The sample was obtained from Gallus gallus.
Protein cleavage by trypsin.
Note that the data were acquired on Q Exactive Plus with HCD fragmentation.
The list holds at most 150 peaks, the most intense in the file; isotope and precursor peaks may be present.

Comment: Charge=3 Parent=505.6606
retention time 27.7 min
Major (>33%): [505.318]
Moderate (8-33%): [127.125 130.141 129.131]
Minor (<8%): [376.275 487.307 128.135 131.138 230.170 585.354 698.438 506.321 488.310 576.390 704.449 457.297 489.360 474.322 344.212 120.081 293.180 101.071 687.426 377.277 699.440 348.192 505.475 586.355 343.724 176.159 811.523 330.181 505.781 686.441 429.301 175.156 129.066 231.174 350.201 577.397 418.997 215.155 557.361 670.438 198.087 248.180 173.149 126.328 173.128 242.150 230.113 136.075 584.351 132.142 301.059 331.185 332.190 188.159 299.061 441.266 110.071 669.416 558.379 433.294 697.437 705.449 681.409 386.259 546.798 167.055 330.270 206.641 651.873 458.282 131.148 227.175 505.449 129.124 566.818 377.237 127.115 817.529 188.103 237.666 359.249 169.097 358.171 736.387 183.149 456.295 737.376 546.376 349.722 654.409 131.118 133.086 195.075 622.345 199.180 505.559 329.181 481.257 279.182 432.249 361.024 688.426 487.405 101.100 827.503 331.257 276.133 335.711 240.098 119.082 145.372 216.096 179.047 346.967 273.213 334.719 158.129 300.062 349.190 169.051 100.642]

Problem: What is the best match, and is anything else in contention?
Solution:
  (+229.16)-NIQLIQSIK(+229.16)	99%

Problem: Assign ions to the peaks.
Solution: 376.28 = y1, 489.36 = y2, 576.39 = y3, 704.45 = y4, 817.53 = y5, 344.21 = b1, 457.30 = b2, 585.35 = b3, 698.44 = b4, 811.52 = b5, 359.25 = y1-NH3, 558.38 = y3-H2O, 686.44 = y4-H2O, 687.43 = y4-NH3, 343.72 = y4-H2O^2, 681.41 = b4-NH3, 429.30 = a2, 557.36 = a3, 188.10 = internal-QS-CO, 198.09 = internal-QS-H2O, 199.18 = internal-LI-CO, 216.10 = internal-QS, 227.18 = internal-LI, 242.15 = internal-IQ, 329.18 = internal-IQS, 101.07 = imm Q, 230.17 = cleaved tag, 127.13 = tag reporter, 128.14 = tag reporter, 129.13 = tag reporter, 130.14 = tag reporter, 131.14 = tag reporter, 131.15 = tag reporter, 132.14 = tag reporter isotope, 231.17 = cleaved tag isotope, 377.28 = y1 isotope, 577.40 = y3 isotope, 586.36 = b3 isotope, 688.43 = y4-NH3 isotope, 699.44 = b4 isotope, 705.45 = y4 isotope

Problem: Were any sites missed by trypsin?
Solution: There are none.

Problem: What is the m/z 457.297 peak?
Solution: m/z 457.297 represents b2, namely the first 2 residues (NI), charge 1+.

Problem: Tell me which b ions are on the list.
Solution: b1, b2, b3, b4 and b5.

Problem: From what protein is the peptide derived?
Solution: RING-type E3 ubiquitin transferase (ZNF598, A0A8V0YZ50), residues 746 to 754.